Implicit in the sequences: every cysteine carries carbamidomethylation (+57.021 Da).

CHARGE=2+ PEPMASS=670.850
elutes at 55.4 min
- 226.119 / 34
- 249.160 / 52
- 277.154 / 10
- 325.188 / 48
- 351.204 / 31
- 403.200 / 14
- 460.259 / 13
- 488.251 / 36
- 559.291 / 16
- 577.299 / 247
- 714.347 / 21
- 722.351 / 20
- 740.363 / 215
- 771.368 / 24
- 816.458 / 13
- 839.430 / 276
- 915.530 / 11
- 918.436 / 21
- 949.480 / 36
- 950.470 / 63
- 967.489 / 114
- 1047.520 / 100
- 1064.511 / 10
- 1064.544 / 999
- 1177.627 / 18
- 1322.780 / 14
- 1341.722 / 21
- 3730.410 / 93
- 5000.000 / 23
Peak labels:
ion	m/z
y3	351.204
y5	577.299
y6	740.363
y7	839.430
y8	967.489
y9	1064.544
y10	1177.627
b2	277.154
b9	1047.520
y5-H2O	559.291
y6-H2O	722.351
y8-H2O	949.480
y8-NH3	950.470
a2	249.160
int(PQ)	226.119
int(PQV)	325.188
int(PQVY)	488.251
int(PQVYPE)	714.347
Assignment: YLPQVYPEGFK, 0.99
PTMs: none
Formula: C66H93N13O17
Backbone bonds with an ion: 8 of 10
Precursor neutral mass: 1339.685 Da

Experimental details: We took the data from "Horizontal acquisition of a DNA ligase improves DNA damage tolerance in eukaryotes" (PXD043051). In terms of species, the sample is from Adineta vaga. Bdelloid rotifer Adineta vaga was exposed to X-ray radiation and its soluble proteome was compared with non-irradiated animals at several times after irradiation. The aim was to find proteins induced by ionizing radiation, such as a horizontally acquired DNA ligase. Recorded for this sample: material: whole animal soluble protein extract. Proteolysis was carried out with trypsin. Source instrument: timsTOF Pro.